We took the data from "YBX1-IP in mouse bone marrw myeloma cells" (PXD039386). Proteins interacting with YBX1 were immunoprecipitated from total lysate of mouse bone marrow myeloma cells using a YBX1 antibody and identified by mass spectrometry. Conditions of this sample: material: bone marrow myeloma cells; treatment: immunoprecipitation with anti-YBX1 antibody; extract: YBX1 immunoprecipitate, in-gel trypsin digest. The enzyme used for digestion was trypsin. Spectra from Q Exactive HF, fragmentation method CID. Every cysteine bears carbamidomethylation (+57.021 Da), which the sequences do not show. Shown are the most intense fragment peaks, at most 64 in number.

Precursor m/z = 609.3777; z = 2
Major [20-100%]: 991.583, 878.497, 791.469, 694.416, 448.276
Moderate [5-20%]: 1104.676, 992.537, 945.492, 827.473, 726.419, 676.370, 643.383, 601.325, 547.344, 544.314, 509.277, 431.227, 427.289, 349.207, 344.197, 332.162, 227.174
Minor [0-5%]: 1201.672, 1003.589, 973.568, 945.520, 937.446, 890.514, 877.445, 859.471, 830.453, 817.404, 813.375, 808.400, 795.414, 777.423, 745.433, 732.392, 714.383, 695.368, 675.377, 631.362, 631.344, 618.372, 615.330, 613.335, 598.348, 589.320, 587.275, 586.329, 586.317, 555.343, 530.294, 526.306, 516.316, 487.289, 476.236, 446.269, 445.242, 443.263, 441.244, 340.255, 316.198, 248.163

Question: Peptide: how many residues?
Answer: Residues: 11.

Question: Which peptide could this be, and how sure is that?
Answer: {"IILSPFVVTTK": "confident, 99%"}

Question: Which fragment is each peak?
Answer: 248.163 [y2+]; 349.207 [y3+]; 448.276 [y4+]; 547.344 [y5+]; 694.416 [y6+]; 791.469 [y7+]; 878.497 [y8+]; 991.583 [y9+]; 1104.676 [y10+]; 227.174 [b2+]; 340.255 [b3+]; 427.289 [b4+]; 973.568 [y9-H2O+]; 487.289 [y9-H2O++]; 544.314 [y10-NH3++]; 332.162 [internal SPF]; 344.197 [internal PFV]; 431.227 [internal SPFV]; 443.263 [internal PFVV]; 445.242 [internal LSPF]

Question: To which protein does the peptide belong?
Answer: SH3 domain-binding protein 4 (Sh3bp4, Q921I6), residues 633 to 643.